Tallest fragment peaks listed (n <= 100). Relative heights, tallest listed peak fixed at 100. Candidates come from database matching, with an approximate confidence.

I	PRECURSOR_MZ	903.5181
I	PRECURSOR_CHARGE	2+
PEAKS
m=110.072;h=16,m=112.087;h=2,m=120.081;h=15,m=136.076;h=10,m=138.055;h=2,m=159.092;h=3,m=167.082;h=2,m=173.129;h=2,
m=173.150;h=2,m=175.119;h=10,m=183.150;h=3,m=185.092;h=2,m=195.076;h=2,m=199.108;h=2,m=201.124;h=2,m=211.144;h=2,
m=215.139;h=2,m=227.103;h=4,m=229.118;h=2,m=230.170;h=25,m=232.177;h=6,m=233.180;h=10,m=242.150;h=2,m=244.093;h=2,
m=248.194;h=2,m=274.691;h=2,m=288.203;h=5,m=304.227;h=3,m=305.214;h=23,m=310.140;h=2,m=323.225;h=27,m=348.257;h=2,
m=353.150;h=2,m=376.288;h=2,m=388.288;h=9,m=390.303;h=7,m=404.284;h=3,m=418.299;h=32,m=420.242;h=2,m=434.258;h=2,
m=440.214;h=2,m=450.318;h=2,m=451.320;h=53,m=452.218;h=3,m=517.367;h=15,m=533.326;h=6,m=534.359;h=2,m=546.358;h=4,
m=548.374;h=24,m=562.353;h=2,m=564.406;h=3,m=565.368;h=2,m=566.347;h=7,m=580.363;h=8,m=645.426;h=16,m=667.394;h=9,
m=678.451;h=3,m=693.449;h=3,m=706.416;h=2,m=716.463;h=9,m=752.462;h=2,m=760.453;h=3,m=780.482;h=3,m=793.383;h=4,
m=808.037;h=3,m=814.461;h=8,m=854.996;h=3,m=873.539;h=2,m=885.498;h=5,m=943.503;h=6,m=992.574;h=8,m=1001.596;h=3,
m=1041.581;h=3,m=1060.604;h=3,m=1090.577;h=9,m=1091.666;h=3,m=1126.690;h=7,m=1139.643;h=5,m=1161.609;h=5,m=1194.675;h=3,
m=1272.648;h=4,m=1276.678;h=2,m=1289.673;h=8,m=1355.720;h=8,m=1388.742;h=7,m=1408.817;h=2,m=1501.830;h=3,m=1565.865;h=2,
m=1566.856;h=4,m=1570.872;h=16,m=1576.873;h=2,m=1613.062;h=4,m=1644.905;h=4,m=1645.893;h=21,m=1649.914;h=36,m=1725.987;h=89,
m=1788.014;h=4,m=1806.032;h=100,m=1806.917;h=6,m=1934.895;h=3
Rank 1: [TMTpro]-LVQAFQ[Deamidated]FTDK[TMTpro] (secure)
Modifications: a TMTpro tag on the N-terminus, deamidation on Q6 and a TMTpro tag on K10 | Backbone bonds with an ion: 9 of 9 | Protein's organism: Python bivittatus | Observed mass: 1805.022 Da | Residues whose order the peaks leave open: none
Peaks accounted for: immonium F at 120.081 | cleaved tag at 305.214 | a1 at 390.303 | b1 at 418.299 | y1 at 451.320 | b2 at 517.367 | y2 at 566.347 | b3 at 645.426 | y3 at 667.394 | b4 at 716.463 | y4 at 814.461 | y5 at 943.503 | b6 at 992.574 | y6 at 1090.577 | b7 at 1139.643 | y7 at 1161.609 | y8-NH3 at 1272.648 | y8 at 1289.673 | b9 at 1355.720 | y9 at 1388.742 | precursor at 1806.032

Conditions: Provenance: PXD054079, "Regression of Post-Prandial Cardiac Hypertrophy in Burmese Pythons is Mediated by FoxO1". The biological material was derived from Python bivittatus. Recorded for this sample: material: heart ventricle tissue; mixed: pooled feeding timepoints (TMT multiplex). The protein sample was treated with trypsin for digestion. Note that the instrument was Q Exactive HF-X. Fragment m/z values are singly charged equivalents where a charge could be assigned, and as recorded otherwise.